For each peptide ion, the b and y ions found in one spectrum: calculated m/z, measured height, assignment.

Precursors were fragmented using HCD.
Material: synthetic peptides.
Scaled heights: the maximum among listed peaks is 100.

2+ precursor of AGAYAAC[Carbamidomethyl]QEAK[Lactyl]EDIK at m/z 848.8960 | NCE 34
147.11 | 100.0 y(1)+;
904.46 | 97.8 y(7)+;
260.20 | 88.8 y(2)+;
704.38 | 85.4 y(5)+;
363.17 | 73.9 b(4)+;
434.20 | 58.2 b(5)+;
200.10 | 57.2 b(3)+;
129.07 | 31.3 b(2)+

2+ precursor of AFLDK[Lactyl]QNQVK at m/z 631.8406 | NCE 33
931.48 | 100.0 y(7)+;
219.11 | 70.4 b(2)+;
1044.57 | 68.8 y(8)+;
816.46 | 46.8 y(6)+;
147.11 | 34.7 y(1)+;
488.28 | 29.0 y(4)+;
616.34 | 28.4 y(5)+;
246.18 | 14.3 y(2)+;
374.24 | 9.4 y(3)+;
332.20 | 9.0 b(3)+;
522.79 | 8.5 y(8)++;
1017.50 | 7.3 b(8)+;
408.73 | 7.1 y(6)++;
466.25 | 4.1 y(7)++;
447.22 | 3.0 b(4)+;
596.32 | 2.7 y(9)++;
775.40 | 2.6 b(6)+;
647.34 | 2.6 b(5)+;
509.25 | 1.9 b(8)++;
1191.64 | 1.7 y(9)+

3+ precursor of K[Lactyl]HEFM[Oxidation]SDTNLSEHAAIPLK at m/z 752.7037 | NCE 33
357.25 | 100.0 y(3)+;
338.18 | 97.3 b(2)+;
893.89 | 53.4 b(15)++;
147.11 | 47.5 y(1)+;
467.22 | 32.7 b(3)+;
858.37 | 31.2 b(14)++;
965.54 | 22.8 y(9)+;
950.43 | 21.1 b(16)++;
614.29 | 18.7 b(4)+;
1178.48 | 17.5 b(9)+;
822.85 | 15.7 b(13)++;
963.39 | 15.4 b(7)+;
612.41 | 14.6 y(6)+;
260.20 | 14.3 y(2)+;
749.47 | 13.0 y(7)+;
375.24 | 11.8 y(7)++;
761.33 | 11.6 b(5)+;
470.33 | 8.7 y(4)+;
878.51 | 8.4 y(8)+;
1507.64 | 8.3 b(12)+;
532.72 | 8.0 b(8)++;
1291.56 | 7.3 b(10)+;
541.37 | 7.3 y(5)+;
483.27 | 6.5 y(9)++;
1064.44 | 5.7 b(8)+;
1078.63 | 5.7 y(10)+;
482.20 | 5.4 b(7)++;
646.28 | 5.2 b(10)++;
1192.67 | 5.1 y(11)+;
848.36 | 4.4 b(6)+;
589.74 | 4.0 b(9)++;
1055.50 | 3.8 b(18)++;
381.17 | 3.4 b(5)++;
596.84 | 3.0 y(11)++;
647.36 | 2.8 y(12)++;
539.82 | 2.7 y(10)++;
1378.59 | 2.3 b(11)+;
1293.72 | 2.3 y(12)+;
1495.78 | 2.1 y(14)+;
959.96 | 2.0 y(17)++;
998.96 | 2.0 b(17)++;
689.80 | 1.6 b(11)++